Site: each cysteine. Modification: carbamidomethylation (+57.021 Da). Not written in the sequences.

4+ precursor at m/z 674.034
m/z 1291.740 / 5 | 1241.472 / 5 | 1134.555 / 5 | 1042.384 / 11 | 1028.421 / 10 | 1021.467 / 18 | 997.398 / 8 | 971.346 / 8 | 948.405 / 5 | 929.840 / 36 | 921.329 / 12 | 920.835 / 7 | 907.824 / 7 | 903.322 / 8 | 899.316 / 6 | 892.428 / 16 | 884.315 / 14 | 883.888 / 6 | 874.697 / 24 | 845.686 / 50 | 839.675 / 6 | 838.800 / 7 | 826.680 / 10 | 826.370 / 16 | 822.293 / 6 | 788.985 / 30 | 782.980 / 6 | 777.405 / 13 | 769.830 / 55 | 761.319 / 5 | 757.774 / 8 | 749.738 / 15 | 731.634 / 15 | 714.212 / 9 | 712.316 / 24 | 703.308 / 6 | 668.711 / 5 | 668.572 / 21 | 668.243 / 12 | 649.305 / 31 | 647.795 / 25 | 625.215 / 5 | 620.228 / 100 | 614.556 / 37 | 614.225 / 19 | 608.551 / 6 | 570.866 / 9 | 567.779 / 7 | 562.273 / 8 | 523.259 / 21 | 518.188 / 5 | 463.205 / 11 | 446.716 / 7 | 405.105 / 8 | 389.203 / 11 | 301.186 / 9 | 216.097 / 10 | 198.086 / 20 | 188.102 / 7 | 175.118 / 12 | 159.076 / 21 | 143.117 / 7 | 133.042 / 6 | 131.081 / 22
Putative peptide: ASGLGDHCEDIN[+0.9840]ECLEDKSVCQR, 0.99
Calculated monoisotopic mass: 2692.1163 Da
Intensity explained: 56%
Bonds covered: 20 of 22
Source protein: Latent-transforming growth factor beta-binding protein 1 (LTBP1, Q14766)
Position in protein: 1152-1174
Organism: Homo sapiens
Neutral mass: 2692.107 Da
Interpreted peaks: 131.081 a2; 133.042 immonium C(cam); 159.076 b2; 175.118 y1; 188.102 a3; 198.086 b3-H2O; 216.097 b3; 389.203 y6++; 405.105 int CED; 446.716 y7++; 463.205 y3; 518.188 int CEDI; 562.273 y4; 567.779 y9++; 647.795 y10++; 649.305 y5; 703.308 y11-H2O++; 712.316 y11++; 731.634 y17+++; 761.319 y12-NH3++; 769.830 y12++; 777.405 y6; 788.985 y19+++; 826.370 y13++; 826.680 y20+++; 845.686 y21+++; 874.697 y22+++; 883.888 y14++; 892.428 y7; 948.405 y15++; 1021.467 y8; 1028.421 y16++; 1042.384 b10; 1134.555 y9

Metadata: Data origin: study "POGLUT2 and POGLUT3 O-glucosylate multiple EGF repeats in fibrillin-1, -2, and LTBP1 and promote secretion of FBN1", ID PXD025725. Sample source (organism): Homo sapiens. Sample conditions: strain: HEK293T; material: recombinant protein purified from conditioned medium; genotype: wild type; protein: LTBP1. Digestion enzyme: trypsin. Instrument = Q Exactive; fragmentation = HCD.